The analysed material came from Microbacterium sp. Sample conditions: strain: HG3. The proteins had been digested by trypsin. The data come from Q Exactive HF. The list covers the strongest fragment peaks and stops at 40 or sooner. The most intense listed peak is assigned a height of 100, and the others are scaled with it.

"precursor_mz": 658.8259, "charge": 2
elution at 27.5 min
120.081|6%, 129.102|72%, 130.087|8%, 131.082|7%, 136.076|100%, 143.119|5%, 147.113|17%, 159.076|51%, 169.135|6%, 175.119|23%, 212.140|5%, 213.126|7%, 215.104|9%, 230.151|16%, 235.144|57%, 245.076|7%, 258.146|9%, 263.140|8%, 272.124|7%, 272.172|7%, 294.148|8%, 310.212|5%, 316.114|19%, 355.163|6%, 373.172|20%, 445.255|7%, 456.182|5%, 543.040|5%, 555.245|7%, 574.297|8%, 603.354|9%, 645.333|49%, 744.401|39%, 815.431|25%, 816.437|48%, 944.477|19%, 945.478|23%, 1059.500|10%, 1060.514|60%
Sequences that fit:
1. TGVDEAVAEQAAR - high
Formula: C53H89N17O22
Calculated monoisotopic mass: 1315.6368 Da
Precursor mass error: +0.3 ppm
Explained intensity: 40%
Bonds covered: 9 of 12
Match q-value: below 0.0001
Peak labels:
120.081|6% <unassigned>, 129.102|72% <unassigned>, 130.087|8% <unassigned>, 131.082|7% <a2>, 136.076|100% <unassigned>, 143.119|5% <unassigned>, 147.113|17% <unassigned>, 159.076|51% <b2>, 169.135|6% <unassigned>, 175.119|23% <y1>, 212.140|5% <unassigned>, 213.126|7% <unassigned>, 215.104|9% <unassigned>, 230.151|16% <a3>, 235.144|57% <unassigned>, 245.076|7% <unassigned>, 258.146|9% <b3>, 263.140|8% <unassigned>, 272.124|7% <internal-GVD>, 272.172|7% <unassigned>, 294.148|8% <unassigned>, 310.212|5% <unassigned>, 316.114|19% <internal-DEA>, 355.163|6% <b4-18>, 373.172|20% <b4>, 445.255|7% <y4>, 456.182|5% <unassigned>, 543.040|5% <unassigned>, 555.245|7% <b6-18>, 574.297|8% <y5>, 603.354|9% <unassigned>, 645.333|49% <y6>, 744.401|39% <y7>, 815.431|25% <y8>, 816.437|48% <unassigned>, 944.477|19% <y9>, 945.478|23% <unassigned>, 1059.500|10% <y10>, 1060.514|60% <unassigned>